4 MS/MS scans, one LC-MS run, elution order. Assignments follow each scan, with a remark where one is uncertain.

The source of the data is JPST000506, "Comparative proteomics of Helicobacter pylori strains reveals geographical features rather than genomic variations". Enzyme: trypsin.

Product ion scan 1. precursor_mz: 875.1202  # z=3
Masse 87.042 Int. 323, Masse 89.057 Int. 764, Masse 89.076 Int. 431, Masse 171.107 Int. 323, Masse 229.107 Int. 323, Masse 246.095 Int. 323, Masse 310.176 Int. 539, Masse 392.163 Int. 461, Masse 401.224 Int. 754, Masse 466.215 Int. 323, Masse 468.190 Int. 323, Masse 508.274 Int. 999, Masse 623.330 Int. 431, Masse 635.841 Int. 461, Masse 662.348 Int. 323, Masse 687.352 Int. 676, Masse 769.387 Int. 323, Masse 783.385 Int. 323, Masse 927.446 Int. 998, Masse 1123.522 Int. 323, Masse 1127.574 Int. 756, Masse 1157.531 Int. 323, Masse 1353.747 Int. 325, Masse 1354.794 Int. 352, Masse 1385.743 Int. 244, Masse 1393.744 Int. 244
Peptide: IPM[Oxidation]FGIC[Carbamidomethyl]LGHQLLSIAQGYPTYK
Assignment confidence: low
Not ruled out: nothing close
Assignments:
ion	m/z
y2	310.176
y4	508.274
y8	927.446
y10	1127.574
y12	1353.747
PM[Oxidation]F internal	392.163

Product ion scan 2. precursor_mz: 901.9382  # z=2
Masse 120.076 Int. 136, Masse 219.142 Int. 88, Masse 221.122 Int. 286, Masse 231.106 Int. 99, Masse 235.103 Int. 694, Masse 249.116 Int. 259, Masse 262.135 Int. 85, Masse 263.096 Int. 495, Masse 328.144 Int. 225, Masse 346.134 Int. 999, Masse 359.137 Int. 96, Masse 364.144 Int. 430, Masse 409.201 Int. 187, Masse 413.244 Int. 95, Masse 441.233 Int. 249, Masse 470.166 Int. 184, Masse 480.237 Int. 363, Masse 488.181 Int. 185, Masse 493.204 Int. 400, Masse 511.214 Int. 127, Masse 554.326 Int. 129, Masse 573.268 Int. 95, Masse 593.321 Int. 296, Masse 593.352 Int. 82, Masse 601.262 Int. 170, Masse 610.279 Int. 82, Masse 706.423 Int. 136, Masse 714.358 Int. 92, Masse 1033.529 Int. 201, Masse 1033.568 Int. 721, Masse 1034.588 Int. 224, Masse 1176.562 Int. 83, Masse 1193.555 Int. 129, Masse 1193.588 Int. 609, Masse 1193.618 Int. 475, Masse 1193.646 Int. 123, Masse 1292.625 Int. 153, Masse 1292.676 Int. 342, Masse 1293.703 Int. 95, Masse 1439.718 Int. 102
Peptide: DFTFVC[Carbamidomethyl]PTEIIAFDK
Assignment confidence: very high
Not ruled out: nothing close
Explained intensity: 65% | Bond coverage: 10 of 14
Assignments:
ion	m/z
y2	262.135
y3	409.201
y4	480.237
y5	593.321
y6	706.423
y9	1033.568
y10	1193.588
y11	1292.676
y12	1439.718
b2	263.096
b3	364.144
b4	511.214
b5	610.279
y10-NH3	1176.562
b3-H2O	346.134
b4-H2O	493.204
a2	235.103
PTE internal	328.144
C[Carbamidomethyl]PT internal	359.137

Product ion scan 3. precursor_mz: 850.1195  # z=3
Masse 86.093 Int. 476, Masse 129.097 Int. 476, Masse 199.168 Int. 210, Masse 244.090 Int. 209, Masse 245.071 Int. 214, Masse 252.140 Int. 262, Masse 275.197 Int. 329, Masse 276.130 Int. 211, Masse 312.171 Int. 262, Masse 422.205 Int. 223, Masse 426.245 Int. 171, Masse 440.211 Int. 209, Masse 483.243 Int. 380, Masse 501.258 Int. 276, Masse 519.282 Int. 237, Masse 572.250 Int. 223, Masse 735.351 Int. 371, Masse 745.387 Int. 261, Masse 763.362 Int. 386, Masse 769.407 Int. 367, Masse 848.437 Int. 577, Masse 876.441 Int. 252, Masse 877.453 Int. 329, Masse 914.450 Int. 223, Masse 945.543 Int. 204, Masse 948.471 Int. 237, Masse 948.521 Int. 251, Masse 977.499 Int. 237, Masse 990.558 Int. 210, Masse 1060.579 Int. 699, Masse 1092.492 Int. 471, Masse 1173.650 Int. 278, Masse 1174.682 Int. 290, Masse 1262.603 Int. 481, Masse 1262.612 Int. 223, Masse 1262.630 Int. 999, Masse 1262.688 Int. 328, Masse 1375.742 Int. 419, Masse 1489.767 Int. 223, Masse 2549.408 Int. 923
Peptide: YKDLQDIIAILGLDELSEEDKK
Assignment confidence: high
Not ruled out: nothing close
Explained intensity: 17% | Bond coverage: 7 of 21
Assignments:
ion	m/z
y4	519.282
y6	735.351
y7	848.437
y11	1262.612
b6	763.362
b7	876.441
b10	1173.650

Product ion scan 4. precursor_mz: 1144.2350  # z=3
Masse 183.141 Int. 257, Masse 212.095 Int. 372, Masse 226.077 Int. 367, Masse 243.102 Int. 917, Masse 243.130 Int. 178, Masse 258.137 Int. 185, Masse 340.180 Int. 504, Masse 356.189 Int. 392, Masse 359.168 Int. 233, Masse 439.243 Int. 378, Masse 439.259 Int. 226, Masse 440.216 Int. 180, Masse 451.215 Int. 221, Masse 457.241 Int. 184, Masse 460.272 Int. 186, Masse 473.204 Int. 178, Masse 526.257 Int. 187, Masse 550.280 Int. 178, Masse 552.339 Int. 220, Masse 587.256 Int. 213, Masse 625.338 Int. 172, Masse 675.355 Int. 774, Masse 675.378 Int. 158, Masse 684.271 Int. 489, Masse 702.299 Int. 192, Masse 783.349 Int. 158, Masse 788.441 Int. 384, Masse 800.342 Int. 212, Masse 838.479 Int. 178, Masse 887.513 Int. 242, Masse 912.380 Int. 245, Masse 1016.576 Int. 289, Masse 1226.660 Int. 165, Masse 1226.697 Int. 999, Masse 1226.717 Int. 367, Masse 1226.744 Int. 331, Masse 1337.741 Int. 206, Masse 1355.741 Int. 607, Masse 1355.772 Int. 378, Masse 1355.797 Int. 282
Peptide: NQLTSVGDEGGFAPNFNNNVEPLEVISQAIEK
Assignment confidence: high
Not ruled out: nothing close
Explained intensity: 37% | Bond coverage: 9 of 31
Assignments:
ion	m/z
y4	460.272
y6	675.378
y7	788.441
y8	887.513
y9	1016.576
y11	1226.697
y12	1355.741
b3	356.189
b4	457.241
y12-H2O	1337.741
b4-NH3	440.216
b5-H2O	526.257
b6-H2O	625.338
PLEVI internal	552.339
PNFNN internal	587.256